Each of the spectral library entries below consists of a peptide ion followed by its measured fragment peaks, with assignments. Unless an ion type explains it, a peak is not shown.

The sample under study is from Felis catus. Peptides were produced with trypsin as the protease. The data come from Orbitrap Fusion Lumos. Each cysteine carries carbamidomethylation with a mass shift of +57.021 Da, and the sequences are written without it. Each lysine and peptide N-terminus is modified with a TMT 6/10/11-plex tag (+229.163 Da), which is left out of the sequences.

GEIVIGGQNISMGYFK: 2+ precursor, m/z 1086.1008
moz = 376.275, intensity = 100, ion = y1;
moz = 230.169, intensity = 88, ion = intact tag;
moz = 529.317, intensity = 80, ion = b3;
moz = 628.384, intensity = 76, ion = b4;
moz = 416.233, intensity = 64, ion = b2;
moz = 741.470, intensity = 42, ion = b5;
moz = 523.341, intensity = 31, ion = y2;
moz = 961.505, intensity = 29, ion = y6;
moz = 798.491, intensity = 29, ion = b6;
moz = 501.323, intensity = 24, ion = a3;
moz = 743.422, intensity = 20, ion = y4;
moz = 104.052, intensity = 11, ion = immonium M
Assignment confidence: 0.99

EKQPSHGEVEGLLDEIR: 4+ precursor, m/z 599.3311
moz = 451.250, intensity = 100, ion = b8³⁺;
moz = 514.809, intensity = 70, ion = b5²⁺;
moz = 676.371, intensity = 59, ion = b8²⁺;
moz = 815.461, intensity = 59, ion = y7;
moz = 288.202, intensity = 55, ion = y2;
moz = 408.235, intensity = 49, ion = y7²⁺;
moz = 944.502, intensity = 44, ion = y8;
moz = 645.356, intensity = 41, ion = y5;
moz = 110.071, intensity = 32, ion = immonium H;
moz = 532.272, intensity = 29, ion = y4;
moz = 818.937, intensity = 24, ion = b11²⁺;
moz = 583.339, intensity = 24, ion = b6²⁺;
moz = 546.293, intensity = 24, ion = b11³⁺;
moz = 484.272, intensity = 23, ion = b9³⁺;
moz = 422.768, intensity = 22, ion = b3²⁺;
moz = 1043.571, intensity = 21, ion = y9;
moz = 417.245, intensity = 21, ion = y3;
moz = 230.170, intensity = 18, ion = intact tag;
moz = 175.118, intensity = 17, ion = y1;
moz = 611.851, intensity = 17, ion = b7²⁺;
moz = 527.287, intensity = 14, ion = b10³⁺;
moz = 1229.638, intensity = 13, ion = y11;
moz = 389.228, intensity = 12, ion = b6³⁺;
moz = 926.486, intensity = 11, ion = y8-H2O;
moz = 505.806, intensity = 11, ion = b5-H2O²⁺;
moz = 758.438, intensity = 10, ion = y6
Assignment confidence: 0.99